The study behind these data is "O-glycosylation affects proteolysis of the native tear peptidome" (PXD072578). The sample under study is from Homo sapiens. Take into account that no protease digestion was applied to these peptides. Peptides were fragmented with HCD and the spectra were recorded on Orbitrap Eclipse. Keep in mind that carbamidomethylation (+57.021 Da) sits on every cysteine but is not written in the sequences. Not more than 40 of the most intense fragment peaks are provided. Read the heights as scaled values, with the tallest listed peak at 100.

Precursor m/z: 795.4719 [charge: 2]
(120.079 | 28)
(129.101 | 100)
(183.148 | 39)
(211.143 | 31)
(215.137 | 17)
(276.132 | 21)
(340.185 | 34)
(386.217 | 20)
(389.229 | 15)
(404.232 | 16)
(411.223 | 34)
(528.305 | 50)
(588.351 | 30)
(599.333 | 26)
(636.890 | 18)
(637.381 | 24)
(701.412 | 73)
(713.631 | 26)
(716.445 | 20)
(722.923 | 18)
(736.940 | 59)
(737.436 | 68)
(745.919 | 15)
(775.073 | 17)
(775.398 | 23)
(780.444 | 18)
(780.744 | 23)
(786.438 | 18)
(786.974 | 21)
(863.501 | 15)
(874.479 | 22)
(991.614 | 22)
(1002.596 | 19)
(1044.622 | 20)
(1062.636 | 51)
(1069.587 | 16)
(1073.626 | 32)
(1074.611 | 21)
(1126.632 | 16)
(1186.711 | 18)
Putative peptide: KFQLAKFKAPLEAV
Assignment confidence: high, 99%
Could also be: n/a
Backbone bonds with an ion: 10 of 13 | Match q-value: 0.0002 | Source protein: Secretoglobin family 1D member 1 (SCGB1D1, O95968) | Species: Homo sapiens | Measured neutral mass: 1588.929 Da
Identified fragments: imm(F) 120.079 | int PL-CO 183.148 | int PL 211.143 | int FQ 276.132 | int PLE 340.185 | b3-H2O 386.217 | b3 404.232 | int APLE 411.223 | y5 528.305 | b5 588.351 | y6 599.333 | b11²⁺ 636.890 | b12²⁺ 701.412 | b6 716.445 | y13-NH3²⁺ 722.923 | b13²⁺ 736.940 | b13²⁺+i 737.436 | precursor-NH3²⁺ 786.974 | b7 863.501 | b8 991.614 | y9 1002.596 | b9-H2O 1044.622 | b9 1062.636 | y10 1073.626 | y11 1186.711